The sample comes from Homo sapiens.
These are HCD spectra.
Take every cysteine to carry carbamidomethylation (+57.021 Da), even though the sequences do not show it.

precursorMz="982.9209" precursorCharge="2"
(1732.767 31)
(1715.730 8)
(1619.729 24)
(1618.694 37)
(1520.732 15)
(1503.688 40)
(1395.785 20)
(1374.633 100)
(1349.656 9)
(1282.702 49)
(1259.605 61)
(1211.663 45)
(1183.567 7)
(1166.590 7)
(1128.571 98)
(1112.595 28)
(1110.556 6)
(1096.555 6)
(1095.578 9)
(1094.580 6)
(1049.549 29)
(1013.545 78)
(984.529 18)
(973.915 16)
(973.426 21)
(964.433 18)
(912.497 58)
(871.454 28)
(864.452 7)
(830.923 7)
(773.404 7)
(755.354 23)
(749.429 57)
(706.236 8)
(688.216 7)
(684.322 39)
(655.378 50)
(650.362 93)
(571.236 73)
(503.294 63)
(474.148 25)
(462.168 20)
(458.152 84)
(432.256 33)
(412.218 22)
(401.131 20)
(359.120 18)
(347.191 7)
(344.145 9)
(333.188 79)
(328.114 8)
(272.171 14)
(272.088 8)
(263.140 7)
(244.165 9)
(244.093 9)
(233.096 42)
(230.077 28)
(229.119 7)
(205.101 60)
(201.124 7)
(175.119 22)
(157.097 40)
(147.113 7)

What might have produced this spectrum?
TMNDEDMDTYVFAVGTR (99%)

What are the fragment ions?
175.119 → y1
333.188 → y3
432.256 → y4
503.294 → y5
650.362 → y6
749.429 → y7
912.497 → y8
1013.545 → y9
1128.571 → y10
1259.605 → y11
1374.633 → y12
1503.688 → y13
1618.694 → y14
1732.767 → y15
233.096 → b2
462.168 → b4
706.236 → b6
1110.556 → y10-H2O
1715.730 → y15-NH3
688.216 → b6-H2O
205.101 → a2
973.915 → prec-H2O 2+
157.097 → internal VG
230.077 → internal ND
263.140 → internal YV
359.120 → internal NDE
474.148 → internal NDED

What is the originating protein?
PAT complex subunit CCDC47 (CCDC47, Q96A33), residues 250 to 266.

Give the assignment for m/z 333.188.
m/z 333.188: y3, the last 3 residues (GTR), charge 1+.

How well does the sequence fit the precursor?
The deviation from the calculated m/z of 982.9219 is -1.0 ppm.

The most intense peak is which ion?
For m/z 1374.633, the assignment is y12: the last 12 residues (DMDTYVFAVGTR), charge 1+.